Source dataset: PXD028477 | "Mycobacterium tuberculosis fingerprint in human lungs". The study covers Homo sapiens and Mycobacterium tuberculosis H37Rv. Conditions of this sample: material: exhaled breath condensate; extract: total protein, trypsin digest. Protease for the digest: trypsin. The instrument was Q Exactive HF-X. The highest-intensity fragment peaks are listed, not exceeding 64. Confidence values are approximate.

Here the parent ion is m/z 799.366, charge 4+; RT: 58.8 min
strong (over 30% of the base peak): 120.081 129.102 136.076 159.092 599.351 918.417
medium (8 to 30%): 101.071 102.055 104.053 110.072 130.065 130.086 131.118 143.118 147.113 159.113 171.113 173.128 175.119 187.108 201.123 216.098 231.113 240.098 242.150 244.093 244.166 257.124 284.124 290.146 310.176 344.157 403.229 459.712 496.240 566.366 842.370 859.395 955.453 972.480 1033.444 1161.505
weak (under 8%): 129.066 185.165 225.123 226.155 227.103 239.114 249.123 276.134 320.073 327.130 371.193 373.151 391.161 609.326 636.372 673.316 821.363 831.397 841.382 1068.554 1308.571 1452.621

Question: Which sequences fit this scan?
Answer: LQETSNWLLSQQQADGSFQDPC[Cysteinyl]PVLDR
Estimated confidence: good, 90%

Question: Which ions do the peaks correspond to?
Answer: 101.071 (imm(Q)) | 102.055 (imm(E)) | 120.081 (imm(F)) | 159.092 (imm(W)) | 173.128 (internal-LS-CO) | 175.119 (y1) | 201.123 (internal-LS) | 216.098 (internal-SQ) | 225.123 (b2-NH3) | 242.150 (b2) | 244.093 (internal-QD) | 257.124 (internal-QQ) | 276.134 (internal-FQ) | 290.146 (y2) | 320.073 (internal-PC[Cysteinyl]) | 344.157 (internal-SQQ) | 371.193 (b3) | 391.161 (internal-FQD) | 403.229 (y3) | 459.712 (y7++) | 599.351 (y5) | 673.316 (b6) | 821.363 (y6) | 831.397 (a7) | 841.382 (b7-H2O) | 842.370 (b7-NH3) | 859.395 (b7) | 918.417 (y7) | 955.453 (b8-NH3) | 972.480 (b8) | 1033.444 (y8) | 1161.505 (y9) | 1308.571 (y10) | 1452.621 (y12)

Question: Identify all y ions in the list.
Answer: y1, y2, y3, y5, y6, y7, y8, y9, y10 and y12.

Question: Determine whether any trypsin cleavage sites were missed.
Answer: The peptide contains none.

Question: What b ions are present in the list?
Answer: b2, b3, b6, b7 and b8.

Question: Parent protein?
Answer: Complement C4-A (C4A, P0C0L4, Homo sapiens), residues 1100 to 1126.